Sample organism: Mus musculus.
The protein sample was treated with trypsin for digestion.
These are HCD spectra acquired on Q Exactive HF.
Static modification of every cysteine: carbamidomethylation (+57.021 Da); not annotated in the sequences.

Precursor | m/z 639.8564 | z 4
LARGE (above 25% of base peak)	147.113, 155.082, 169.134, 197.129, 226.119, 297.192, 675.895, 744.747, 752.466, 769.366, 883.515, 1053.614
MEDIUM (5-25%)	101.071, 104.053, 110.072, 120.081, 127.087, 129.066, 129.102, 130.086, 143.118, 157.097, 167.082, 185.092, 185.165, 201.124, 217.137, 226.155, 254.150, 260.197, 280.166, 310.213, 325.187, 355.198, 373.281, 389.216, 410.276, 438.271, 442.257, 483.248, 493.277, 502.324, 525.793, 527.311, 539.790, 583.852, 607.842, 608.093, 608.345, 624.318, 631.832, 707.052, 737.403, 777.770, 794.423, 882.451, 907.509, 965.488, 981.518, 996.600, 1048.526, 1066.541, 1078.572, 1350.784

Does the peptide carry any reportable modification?
None.

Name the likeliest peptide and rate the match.
AGPVLSVSHGMGIPSIGIMLHELIK [99%]

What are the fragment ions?
a2 = 101.071, imm(M) = 104.053, imm(H) = 110.072, int(GP-CO) = 127.087, b2 = 129.066, y1-H2O = 129.102, y1-NH3 = 130.086, y1 = 147.113, int(GP) = 155.082, int(PS-CO) = 157.097, int(PS-H2O) = 167.082, int(PV-CO) = 169.134, int(PS) = 185.092, int(PV) = 197.129, int(LS) = 201.124, b3 = 226.119, int(GPV) = 254.150, y2 = 260.197, a4 = 297.192, int(PVL) = 310.213, b4 = 325.187, int(GIPS) = 355.198, y3 = 373.281, a5 = 410.276, b5 = 438.271, y7(2+) = 442.257, int(LHEL) = 493.277, y4 = 502.324, y9(2+) = 527.311, y10(2+) = 583.852, y23(4+) = 607.842, y23(4+)+i = 608.093, y23(4+)+2i = 608.345, y12(2+) = 675.895, y20(3+) = 707.052, y21(3+) = 744.747, y6 = 752.466, y22(3+) = 777.770, y7 = 883.515, y8 = 996.600, y9 = 1053.614, y12 = 1350.784